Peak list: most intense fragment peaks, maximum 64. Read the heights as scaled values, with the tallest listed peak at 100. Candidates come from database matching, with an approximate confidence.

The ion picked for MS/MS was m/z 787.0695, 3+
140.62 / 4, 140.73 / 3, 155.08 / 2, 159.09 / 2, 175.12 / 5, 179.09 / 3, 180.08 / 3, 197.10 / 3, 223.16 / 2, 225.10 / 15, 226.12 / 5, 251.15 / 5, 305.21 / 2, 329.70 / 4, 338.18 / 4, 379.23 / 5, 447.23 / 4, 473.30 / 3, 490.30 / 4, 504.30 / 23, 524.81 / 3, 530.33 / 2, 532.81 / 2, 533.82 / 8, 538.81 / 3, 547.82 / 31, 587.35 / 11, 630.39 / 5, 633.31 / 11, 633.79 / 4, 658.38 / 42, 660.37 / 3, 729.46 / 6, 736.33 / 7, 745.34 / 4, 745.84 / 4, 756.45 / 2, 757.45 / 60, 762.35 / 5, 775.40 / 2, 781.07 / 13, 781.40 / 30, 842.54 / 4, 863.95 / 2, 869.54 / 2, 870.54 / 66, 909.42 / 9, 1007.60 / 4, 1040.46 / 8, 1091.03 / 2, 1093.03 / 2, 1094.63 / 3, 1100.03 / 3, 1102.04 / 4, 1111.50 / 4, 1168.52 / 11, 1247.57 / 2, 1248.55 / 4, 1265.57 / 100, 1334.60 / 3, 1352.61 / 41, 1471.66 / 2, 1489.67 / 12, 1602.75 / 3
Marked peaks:
1265.57 y11+
870.54 b7+
757.45 b6+
658.38 b5+
1352.61 y12+
547.82 b9++
781.40 p-NH3+++
504.30 b8++
225.10 HS internal
781.07 p-H2O+++
1489.67 y13+
1168.52 y10+
633.31 y5+
587.35 b4+
909.42 y7+
1040.46 y8+
736.33 y13-H2O++
729.46 a6+
251.15 LH internal
630.39 a5+
175.12 y1+
226.12 PGA internal
762.35 y6+
447.23 y4+
1248.55 y11-NH3+
1111.50 y9+
1007.60 b8+
745.84 y13++ 13C
338.18 LHS internal
745.34 y13++
842.54 a7+
538.81 b9-H2O++
473.30 b2+
1602.75 y14+
1334.60 y12-H2O+
1094.63 b9+
660.37 b12++
197.10 HS-CO internal
305.21 cleaved tag
863.95 b15++
223.16 LH-CO internal
155.08 PG internal
1471.66 y13-H2O+
159.09 W immonium
530.33 b3+
1247.57 y11-H2O+
Candidate sequences:
  [TMTpro]-PAGGAVLHSPGAMFEWGSQR [high, 99%]
Formula: C99[13C]7H160N28[15N]2O29S | Error: +0.1 ppm | Intensity explained: 91% | Backbone bonds with an ion: 16 of 19 | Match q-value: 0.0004 | Protein match: Protein rogdi homolog (Rogdi, Q3TDK6) | Precursor neutral mass: 2358.187 Da

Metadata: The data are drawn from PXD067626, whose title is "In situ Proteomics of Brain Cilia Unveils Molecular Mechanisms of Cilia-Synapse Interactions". The sample under study is from Mus musculus. Sample details: extract: streptavidin-enriched biotinylated proteins; fraction: fraction 10. Protease for the digest: trypsin. Precursor fragmentation: HCD.